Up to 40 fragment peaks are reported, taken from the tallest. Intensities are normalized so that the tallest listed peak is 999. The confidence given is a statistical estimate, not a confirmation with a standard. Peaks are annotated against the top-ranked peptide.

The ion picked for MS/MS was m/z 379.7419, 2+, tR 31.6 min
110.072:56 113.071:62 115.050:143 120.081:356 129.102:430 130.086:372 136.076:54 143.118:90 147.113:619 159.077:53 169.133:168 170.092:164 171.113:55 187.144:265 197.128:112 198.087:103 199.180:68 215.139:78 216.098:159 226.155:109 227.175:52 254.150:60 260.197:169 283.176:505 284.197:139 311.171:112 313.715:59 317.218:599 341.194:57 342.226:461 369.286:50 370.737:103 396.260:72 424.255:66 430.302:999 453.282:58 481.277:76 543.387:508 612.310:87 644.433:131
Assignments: 147.113 y1 | 260.197 y2 | 317.218 y3 | 430.302 y4 | 543.387 y5 | 644.433 y6 | 115.050 b2 | 216.098 b3 | 129.102 y1-H2O | 130.086 y1-NH3 | 313.715 y6-H2O^2 | 342.226 y7-H2O^2 | 198.087 b3-H2O | 311.171 b4-H2O | 424.255 b5-H2O | 481.277 b6-H2O | 370.737 p-H2O^2 | 143.118 LG-CO internal | 159.077 GT internal | 171.113 LG internal | 187.144 TL-CO internal | 197.128 TL-H2O internal | 199.180 LL-CO internal | 215.139 TL internal | 227.175 LL internal | 284.197 LLG internal
Peptide matches:
  GGTLLGLK (confidence 99%)
Modified residues: none
Chemical formula: C34H63N9O10
Mass error: -0.7 ppm
Matched intensity: 76%
Backbone bonds with an ion: 6 of 7
Protein's organism: Homo sapiens
Neutral mass: 757.469 Da
Specificity: one end was not made by the enzyme
Order taken from the database: none

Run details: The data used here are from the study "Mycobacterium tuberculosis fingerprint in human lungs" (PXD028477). The study's record names Homo sapiens and Mycobacterium tuberculosis H37Rv. Cleaved with trypsin. The spectra were recorded on Q Exactive HF-X.